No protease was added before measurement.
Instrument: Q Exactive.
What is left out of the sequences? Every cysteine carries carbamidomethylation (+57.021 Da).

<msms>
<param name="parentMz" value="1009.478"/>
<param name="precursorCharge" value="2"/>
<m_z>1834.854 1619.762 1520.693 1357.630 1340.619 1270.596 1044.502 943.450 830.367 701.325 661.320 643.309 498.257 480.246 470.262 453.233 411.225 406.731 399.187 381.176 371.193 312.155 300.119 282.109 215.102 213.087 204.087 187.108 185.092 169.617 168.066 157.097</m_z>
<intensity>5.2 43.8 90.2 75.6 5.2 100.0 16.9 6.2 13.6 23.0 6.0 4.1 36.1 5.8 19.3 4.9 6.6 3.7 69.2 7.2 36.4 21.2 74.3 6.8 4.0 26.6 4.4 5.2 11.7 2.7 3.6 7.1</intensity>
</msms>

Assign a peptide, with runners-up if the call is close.
SPDVVYSPETIEARYEY
Estimated confidence: 99%
Alternatives: none

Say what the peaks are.
1270.596: y10
1520.693: y12
1357.630: y11
300.119: b3
399.187: b4
1619.762: y13
371.193: a4
498.257: b5
213.087: int(PD)
701.325: y5
312.155: int(PDV)
470.262: a5
1044.502: y8
830.367: y6
185.092: b2
381.176: b4-H2O
157.097: a2
282.109: b3-H2O
411.225: int(PDVV)
943.450: y7
661.320: b6
480.246: b5-H2O
187.108: int(DV-CO)
643.309: b6-H2O
215.102: int(DV)

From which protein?
Inositol-3-phosphate synthase 1 (Isyna1, Q9JHU9, Mus musculus), residues 11 to 27.

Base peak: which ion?
mz=1270.596; ion=y10; description=the last 10 residues (PETIEARYEY), charge 1+